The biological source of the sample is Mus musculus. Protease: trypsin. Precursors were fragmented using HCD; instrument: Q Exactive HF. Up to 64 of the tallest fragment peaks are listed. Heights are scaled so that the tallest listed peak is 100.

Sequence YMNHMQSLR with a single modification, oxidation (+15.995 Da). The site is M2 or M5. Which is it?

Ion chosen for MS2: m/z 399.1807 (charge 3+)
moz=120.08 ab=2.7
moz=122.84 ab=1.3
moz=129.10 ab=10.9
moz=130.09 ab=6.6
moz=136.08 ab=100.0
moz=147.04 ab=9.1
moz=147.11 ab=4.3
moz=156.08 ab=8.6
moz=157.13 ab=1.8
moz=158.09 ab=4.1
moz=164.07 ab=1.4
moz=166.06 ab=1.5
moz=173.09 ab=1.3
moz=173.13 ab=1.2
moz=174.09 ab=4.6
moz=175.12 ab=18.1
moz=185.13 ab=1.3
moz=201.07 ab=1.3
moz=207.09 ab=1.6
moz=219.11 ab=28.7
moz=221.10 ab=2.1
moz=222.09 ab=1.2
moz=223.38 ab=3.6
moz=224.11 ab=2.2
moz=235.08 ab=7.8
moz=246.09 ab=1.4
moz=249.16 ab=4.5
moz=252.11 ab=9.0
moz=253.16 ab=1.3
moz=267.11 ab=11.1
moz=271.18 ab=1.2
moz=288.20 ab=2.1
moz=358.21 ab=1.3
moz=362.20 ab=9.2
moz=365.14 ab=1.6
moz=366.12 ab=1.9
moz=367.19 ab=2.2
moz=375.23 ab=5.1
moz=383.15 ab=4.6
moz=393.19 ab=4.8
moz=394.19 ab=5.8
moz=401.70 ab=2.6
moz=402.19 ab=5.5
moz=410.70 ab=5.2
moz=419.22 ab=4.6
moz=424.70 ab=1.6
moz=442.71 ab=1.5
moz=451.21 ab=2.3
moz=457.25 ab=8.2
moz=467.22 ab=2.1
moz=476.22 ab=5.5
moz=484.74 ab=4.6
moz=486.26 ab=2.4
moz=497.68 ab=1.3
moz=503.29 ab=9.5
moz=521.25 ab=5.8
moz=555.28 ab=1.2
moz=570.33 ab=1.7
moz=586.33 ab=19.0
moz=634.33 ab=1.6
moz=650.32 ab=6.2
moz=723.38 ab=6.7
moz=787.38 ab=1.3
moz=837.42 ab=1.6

The fragment evidence, y_6(2+) at 394.19, y_7(2+) at 451.21 and y_5 at 650.32, agrees with M5 but not with M2. Modification site M5, peptide YMNHM[Oxidation]QSLR.

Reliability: confident, 99%
Marked peaks:
  175.12 y_1
  288.20 y_2
  375.23 y_3
  503.29 y_4
  650.32 y_5
  787.38 y_6
  394.19 y_6(2+)
  451.21 y_7(2+)
  158.09 y_1-NH3
  271.18 y_2-NH3
  358.21 y_3-NH3
  486.26 y_4-NH3
  586.33 y_5-CH4SO
  723.38 y_6-CH4SO
  362.20 y_6-CH4SO(2+)
  837.42 y_7-CH4SO
  419.22 y_7-CH4SO(2+)
  442.71 y_7-NH3(2+)
  267.11 a_2
  224.11 internal-NH-CO
  246.09 internal-MN
  252.11 internal-NH
  383.15 internal-MNH
  136.08 immonium Y